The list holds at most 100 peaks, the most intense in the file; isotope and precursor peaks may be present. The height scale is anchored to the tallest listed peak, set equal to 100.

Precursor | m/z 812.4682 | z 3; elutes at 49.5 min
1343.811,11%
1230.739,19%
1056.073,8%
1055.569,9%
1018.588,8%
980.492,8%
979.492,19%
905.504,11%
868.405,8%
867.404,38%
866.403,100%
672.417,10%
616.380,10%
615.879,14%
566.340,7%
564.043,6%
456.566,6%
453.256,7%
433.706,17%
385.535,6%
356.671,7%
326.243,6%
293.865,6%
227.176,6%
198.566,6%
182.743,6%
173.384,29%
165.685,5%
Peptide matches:
1) LLVPPGVSVPSLALLIPSAGSYER: 90%
Modified residues: none | Chemical formula: C113H187N27O32 | Matched intensity: 64% | Cleavages seen: 6 of 23 | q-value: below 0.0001 | Protein's organism: Ferrimicrobium acidiphilum | Residues the ladder does not order: P4-A13, P17-R24
Ion assignments: 227.176 [b2], 326.243 [b3], 433.706 [y8^2], 866.403 [y8], 867.404 [y8+i], 868.405 [y8+2i], 979.492 [y9], 980.492 [y9+i], 1055.569 [y21^2], 1056.073 [y21^2+i], 1230.739 [b13], 1343.811 [b14]

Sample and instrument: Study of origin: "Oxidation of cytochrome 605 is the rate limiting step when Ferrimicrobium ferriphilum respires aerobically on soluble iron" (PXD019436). This sample is of Ferrimicrobium acidiphilum DSM 19497 origin. Sample conditions: strain: DSM 19497; material: cells. The sample was digested using trypsin. MS/MS on Orbitrap Fusion, fragmentation by HCD.